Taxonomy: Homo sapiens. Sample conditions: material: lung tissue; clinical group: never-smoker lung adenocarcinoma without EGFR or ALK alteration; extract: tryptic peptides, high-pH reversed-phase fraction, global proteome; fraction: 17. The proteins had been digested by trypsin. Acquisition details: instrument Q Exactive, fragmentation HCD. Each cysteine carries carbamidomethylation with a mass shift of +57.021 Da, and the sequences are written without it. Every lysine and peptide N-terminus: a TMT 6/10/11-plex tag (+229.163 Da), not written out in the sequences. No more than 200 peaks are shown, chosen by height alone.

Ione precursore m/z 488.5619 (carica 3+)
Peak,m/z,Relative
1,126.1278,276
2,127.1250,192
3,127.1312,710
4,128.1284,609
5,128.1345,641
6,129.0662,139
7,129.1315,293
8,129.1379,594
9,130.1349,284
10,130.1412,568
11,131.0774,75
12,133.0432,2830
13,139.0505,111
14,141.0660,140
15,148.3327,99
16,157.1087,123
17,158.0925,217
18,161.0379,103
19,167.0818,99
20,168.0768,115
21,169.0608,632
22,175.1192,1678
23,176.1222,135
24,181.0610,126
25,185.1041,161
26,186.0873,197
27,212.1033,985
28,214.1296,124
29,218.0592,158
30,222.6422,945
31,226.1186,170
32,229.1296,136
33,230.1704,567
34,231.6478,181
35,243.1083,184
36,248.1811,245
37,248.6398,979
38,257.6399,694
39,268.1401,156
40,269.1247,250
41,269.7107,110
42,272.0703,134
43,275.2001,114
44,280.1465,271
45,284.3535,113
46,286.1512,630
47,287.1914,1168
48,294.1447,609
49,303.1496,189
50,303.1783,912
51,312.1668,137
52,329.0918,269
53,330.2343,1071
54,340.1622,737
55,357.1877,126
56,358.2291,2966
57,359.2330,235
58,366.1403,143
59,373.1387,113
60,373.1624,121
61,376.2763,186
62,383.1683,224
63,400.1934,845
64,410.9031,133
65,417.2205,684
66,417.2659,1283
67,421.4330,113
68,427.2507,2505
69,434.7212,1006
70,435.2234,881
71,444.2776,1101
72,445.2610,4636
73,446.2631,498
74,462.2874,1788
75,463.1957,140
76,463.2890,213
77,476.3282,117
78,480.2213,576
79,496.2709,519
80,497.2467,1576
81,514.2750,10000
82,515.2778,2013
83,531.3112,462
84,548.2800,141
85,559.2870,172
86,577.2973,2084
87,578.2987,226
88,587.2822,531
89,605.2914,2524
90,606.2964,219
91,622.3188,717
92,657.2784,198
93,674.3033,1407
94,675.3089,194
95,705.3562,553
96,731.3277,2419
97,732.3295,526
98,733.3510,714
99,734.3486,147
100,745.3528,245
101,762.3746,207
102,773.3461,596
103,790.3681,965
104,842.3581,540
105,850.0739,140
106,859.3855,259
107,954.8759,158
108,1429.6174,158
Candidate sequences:
* GASCQGCPNQR	very high, 99%
Modifications: only the fixed ones
Calculated monoisotopic mass: 1462.6608 Da
Error: +2.1 ppm
Bonds covered: 10 of 10
From protein: Cytosolic Fe-S cluster assembly factor NUBP1 (NUBP1, P53384)
Protein positions: 19-29
Organism: Homo sapiens
Observed mass: 1462.664 Da
Ions assigned: tag reporter (126.1278); tag reporter (127.1250); tag reporter (127.1312); tag reporter (128.1284); tag reporter (128.1345); tag reporter (129.1315); tag reporter (129.1379); tag reporter (130.1349); tag reporter (130.1412); imm(C(cam)) (133.0432); y1-H2O (157.1087); y1-NH3 (158.0925); y1 (175.1192); y1 13C (176.1222); internal QG (186.0873); internal PN (212.1033); internal GC (218.0592); intact tag (230.1704); internal NQ (243.1083); y4++ (257.6399); y2-NH3 (286.1512); b1 (287.1914); y2 (303.1783); a2 (330.2343); internal PNQ (340.1622); b2 (358.2291); b2 13C (359.2330); y3-NH3 (400.1934); y3 (417.2205); a3 (417.2659); b3-H2O (427.2507); b3 (445.2610); b3 13C (446.2631); y4-NH3 (497.2467); y4 (514.2750); y4 13C (515.2778); a4 (577.2973); a4 13C (578.2987); b4-H2O (587.2822); b4 (605.2914); b4 13C (606.2964); y5-NH3 (657.2784); y5 (674.3033); y5 13C (675.3089); a5 (705.3562); y6 (731.3277); y6 13C (732.3295); b5 (733.3510); b5 13C (734.3486); a6 (762.3746); b6-NH3 (773.3461); b6 (790.3681); y7-NH3 (842.3581); y7 (859.3855)